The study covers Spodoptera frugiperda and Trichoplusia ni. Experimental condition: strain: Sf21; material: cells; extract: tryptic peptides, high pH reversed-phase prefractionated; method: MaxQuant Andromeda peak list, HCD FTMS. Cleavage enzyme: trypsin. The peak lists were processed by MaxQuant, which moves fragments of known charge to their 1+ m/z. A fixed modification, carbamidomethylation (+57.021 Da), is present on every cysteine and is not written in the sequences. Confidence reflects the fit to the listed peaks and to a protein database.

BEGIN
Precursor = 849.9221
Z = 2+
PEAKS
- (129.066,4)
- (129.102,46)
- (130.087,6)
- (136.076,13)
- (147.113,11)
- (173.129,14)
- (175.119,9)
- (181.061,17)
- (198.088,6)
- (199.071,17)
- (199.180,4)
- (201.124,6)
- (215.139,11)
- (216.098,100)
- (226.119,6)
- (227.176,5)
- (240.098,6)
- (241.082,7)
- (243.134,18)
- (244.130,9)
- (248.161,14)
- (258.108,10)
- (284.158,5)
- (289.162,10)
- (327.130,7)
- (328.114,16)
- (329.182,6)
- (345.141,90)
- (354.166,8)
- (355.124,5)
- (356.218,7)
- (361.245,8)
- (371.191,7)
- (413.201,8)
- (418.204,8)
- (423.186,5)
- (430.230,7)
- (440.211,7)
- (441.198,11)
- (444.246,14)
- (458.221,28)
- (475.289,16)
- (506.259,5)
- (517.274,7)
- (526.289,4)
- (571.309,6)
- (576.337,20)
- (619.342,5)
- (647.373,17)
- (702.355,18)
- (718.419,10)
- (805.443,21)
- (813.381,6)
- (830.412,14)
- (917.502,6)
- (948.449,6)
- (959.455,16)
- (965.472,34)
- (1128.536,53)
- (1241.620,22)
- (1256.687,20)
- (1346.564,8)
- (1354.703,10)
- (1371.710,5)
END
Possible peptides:
1. SQELLYCSAATNLTK	0.50
2. SQELLYCSAATNITK	0.50
The I/L forms fit the peaks equally well.
Neutral mass: 1697.830 Da
Explained peaks for the first candidate: 147.113 is y1+, 248.161 is y2+, 361.245 is y3+, 475.289 is y4+, 576.337 is y5+, 647.373 is y6+, 805.443 is y8+, 965.472 is y9+, 1128.536 is y10+, 1241.620 is y11+, 1354.703 is y12+, 216.098 is b2+, 345.141 is b3+, 458.221 is b4+, 571.309 is b5+, 129.102 is y1-H2O+, 130.087 is y1-NH3+, 948.449 is y9-NH3+, 198.088 is b2-H2O+, 199.071 is b2-NH3+, 327.130 is b3-H2O+, 328.114 is b3-NH3+, 440.211 is b4-H2O+, 441.198 is b4-NH3+, 430.230 is a4+, 199.180 is int. LL-CO, 215.139 is int. LT, 226.119 is int. AAT-H2O, 227.176 is int. LL, 240.098 is int. QE-H2O, 243.134 is int. EL, 244.130 is int. AAT, 258.108 is int. QE, 329.182 is int. TNL, 356.218 is int. ELL, 371.191 is int. QEL, 136.076 is immonium Y